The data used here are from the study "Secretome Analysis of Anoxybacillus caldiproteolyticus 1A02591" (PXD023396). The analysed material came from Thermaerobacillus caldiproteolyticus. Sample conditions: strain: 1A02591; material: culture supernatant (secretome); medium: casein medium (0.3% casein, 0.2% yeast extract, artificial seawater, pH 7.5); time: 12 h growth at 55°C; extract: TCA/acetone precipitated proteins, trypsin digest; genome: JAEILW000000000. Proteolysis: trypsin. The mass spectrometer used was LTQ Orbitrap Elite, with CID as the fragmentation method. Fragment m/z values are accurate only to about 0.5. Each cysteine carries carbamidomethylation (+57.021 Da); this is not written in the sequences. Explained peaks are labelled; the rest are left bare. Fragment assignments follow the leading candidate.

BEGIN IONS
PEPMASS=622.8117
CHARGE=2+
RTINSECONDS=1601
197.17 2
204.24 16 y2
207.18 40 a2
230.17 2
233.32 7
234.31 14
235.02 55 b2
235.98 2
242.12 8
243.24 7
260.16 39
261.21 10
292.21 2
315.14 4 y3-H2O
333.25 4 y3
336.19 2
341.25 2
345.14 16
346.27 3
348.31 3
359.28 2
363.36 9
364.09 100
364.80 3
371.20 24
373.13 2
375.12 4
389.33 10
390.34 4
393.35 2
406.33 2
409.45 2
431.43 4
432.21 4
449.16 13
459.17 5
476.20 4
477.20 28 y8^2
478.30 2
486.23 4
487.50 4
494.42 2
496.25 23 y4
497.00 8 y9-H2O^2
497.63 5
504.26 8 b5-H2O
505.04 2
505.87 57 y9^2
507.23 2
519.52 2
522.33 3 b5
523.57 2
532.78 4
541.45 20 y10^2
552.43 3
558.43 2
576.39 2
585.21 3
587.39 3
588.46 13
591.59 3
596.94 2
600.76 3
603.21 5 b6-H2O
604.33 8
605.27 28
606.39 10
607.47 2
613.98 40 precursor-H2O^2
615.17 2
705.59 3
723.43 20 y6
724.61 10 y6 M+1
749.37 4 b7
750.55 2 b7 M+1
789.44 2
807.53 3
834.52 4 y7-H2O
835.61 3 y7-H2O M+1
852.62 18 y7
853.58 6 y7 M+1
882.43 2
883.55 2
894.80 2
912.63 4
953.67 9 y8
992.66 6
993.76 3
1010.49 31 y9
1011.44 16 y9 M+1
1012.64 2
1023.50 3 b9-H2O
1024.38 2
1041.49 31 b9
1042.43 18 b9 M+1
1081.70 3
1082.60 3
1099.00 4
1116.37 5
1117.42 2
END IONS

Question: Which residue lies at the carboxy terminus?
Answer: K = lysine.

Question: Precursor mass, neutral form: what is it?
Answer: Result 1243.609 Da; calc: (m/z − 1.00728) × 2.

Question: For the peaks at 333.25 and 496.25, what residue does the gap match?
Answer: Spacing 163.00 -> tyrosine (Y), residue mass 163.06.

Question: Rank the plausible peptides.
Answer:
  YAGTEVKYEGK | 0.99

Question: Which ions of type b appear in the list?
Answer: b2, b5, b7 and b9.